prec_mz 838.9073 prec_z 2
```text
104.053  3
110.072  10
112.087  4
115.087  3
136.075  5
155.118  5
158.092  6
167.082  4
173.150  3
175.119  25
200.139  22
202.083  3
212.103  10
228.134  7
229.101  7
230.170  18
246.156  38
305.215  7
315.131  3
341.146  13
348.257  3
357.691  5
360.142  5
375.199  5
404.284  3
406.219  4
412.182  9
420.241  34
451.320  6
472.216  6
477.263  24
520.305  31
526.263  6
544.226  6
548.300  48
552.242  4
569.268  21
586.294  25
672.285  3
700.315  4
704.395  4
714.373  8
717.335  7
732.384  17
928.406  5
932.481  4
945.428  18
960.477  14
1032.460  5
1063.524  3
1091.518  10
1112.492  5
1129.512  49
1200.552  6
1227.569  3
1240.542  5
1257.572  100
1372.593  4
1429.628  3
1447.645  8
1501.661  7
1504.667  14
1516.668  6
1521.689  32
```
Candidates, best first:
#1 [TMTpro]-DGAPSPMMPNEAR: 99%
Modifications: a TMTpro tag on the N-terminus | Elemental formula: C63[13C]7H114N18[15N]2O23S2 | Precursor mass error: +1.1 ppm | Backbone bonds with an ion: 10 of 12 | Protein match: DNA-directed RNA polymerase II subunit RPB2 (POLR2B, P30876) | Taxon: Homo sapiens | Measured neutral mass: 1675.800 Da | Stretches of unproven order: P6-M7, P9-N10
Fragment matches:
mz,ion
104.053,immonium M
112.087,immonium R-NH3
158.092,y(1)-NH3
175.119,y(1)
212.103,int(PN)
229.101,int(PM)
246.156,y(2)
305.215,tag ion
315.131,int(NEA)
341.146,int(PNE)
360.142,int(PMM)
375.199,y(3)
412.182,int(PNEA)
420.241,b(1)
472.216,y(4)-NH3
477.263,b(2)
520.305,a(3)
544.226,int(PSPMM)
548.300,b(3)
569.268,y(5)-NH3
586.294,y(5)
714.373,b(5)-H2O
717.335,y(6)
732.384,b(5)
928.406,y(8)-NH3
932.481,a(7)
945.428,y(8)
960.477,b(7)
1032.460,y(9)
1063.524,a(8)
1091.518,b(8)
1112.492,y(10)-NH3
1129.512,y(10)
1200.552,y(11)
1240.542,y(12)-NH3
1257.572,y(12)

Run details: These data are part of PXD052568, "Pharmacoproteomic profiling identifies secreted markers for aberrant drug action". Sample source (organism): Homo sapiens. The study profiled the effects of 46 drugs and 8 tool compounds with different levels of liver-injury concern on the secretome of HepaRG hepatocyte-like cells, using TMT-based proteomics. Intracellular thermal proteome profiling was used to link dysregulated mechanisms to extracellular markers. Sample conditions: strain: HepaRG. The proteins were cleaved with trypsin.